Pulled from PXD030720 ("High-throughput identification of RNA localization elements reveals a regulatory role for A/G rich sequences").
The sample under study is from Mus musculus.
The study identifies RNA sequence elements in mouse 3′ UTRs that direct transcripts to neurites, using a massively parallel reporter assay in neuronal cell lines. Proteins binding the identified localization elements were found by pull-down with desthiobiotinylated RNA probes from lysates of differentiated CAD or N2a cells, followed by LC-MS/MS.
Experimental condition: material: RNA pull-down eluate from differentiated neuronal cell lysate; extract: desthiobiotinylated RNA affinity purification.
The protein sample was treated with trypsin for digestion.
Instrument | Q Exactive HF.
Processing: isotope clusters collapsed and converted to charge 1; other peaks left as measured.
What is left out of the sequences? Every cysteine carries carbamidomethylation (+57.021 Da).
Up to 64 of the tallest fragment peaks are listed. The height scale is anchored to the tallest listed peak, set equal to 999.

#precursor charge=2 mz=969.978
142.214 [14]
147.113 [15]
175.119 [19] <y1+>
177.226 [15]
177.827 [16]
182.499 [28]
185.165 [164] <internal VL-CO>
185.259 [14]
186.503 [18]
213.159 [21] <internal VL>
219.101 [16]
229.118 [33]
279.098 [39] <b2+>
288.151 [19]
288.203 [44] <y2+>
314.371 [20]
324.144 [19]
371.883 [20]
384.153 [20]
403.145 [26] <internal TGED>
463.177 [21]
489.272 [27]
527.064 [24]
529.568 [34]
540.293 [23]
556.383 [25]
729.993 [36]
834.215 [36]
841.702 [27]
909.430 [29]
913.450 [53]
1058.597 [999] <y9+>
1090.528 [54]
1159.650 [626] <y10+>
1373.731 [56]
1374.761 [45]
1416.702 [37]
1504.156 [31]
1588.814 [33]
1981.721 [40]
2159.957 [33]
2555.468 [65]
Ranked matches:
1. DYTGEDVTPENFLAVLR [90%]
Monoisotopic mass: 1937.9371 Da; Intensity explained: 66%; Bond coverage: 5 of 16; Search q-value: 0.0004; From protein: Legumain (Lgmn, O89017); Residues: 104-120; Species: Mus musculus; Observed mass: 1937.941 Da